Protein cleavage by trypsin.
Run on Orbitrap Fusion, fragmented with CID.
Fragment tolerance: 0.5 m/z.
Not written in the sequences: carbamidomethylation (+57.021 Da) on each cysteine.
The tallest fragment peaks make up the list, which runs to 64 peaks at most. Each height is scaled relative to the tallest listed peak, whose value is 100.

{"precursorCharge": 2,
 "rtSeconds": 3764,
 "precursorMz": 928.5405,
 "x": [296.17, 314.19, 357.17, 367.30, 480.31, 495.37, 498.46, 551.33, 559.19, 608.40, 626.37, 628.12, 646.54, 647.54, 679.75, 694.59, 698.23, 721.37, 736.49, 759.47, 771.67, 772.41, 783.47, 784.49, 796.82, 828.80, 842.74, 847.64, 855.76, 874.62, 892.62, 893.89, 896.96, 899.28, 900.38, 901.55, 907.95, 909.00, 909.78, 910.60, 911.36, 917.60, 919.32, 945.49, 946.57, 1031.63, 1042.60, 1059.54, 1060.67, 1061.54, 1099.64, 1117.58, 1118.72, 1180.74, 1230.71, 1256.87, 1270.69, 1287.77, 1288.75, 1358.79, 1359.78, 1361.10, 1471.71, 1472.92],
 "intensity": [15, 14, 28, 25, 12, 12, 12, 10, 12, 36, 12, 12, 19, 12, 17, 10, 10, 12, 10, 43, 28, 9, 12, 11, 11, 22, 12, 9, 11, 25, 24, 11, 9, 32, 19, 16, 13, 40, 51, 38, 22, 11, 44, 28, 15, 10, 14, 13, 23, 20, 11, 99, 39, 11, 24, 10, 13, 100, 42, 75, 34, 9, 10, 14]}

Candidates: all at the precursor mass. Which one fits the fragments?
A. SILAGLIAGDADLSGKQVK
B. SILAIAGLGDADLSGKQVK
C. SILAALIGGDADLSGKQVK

B (SILAIAGLGDADLSGKQVK). How many b and y ions match? 15 for A, 21 for B and 16 for C.

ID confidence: very high
Peak labels: 646.54 -> y6; 759.47 -> y7; 874.62 -> y8; 945.49 -> y9; 1060.67 -> y10; 1117.58 -> y11; 1230.71 -> y12; 1287.77 -> y13; 1358.79 -> y14; 1471.71 -> y15; 736.49 -> y15^2; 828.80 -> y17^2; 314.19 -> b3; 498.46 -> b5; 626.37 -> b7; 855.76 -> b18^2; 1042.60 -> y10-H2O; 1099.64 -> y11-H2O; 1270.69 -> y13-NH3; 296.17 -> b3-H2O; 367.30 -> b4-H2O; 480.31 -> b5-H2O; 551.33 -> b6-H2O; 608.40 -> b7-H2O; 721.37 -> b8-H2O; 357.17 -> y3-NH3 or a4; 559.19 -> y5 or y11^2; 919.32 -> precursor-H2O^2; 946.57 -> y9 13C; 1118.72 -> y11 13C; 1288.75 -> y13 13C; 1359.78 -> y14 13C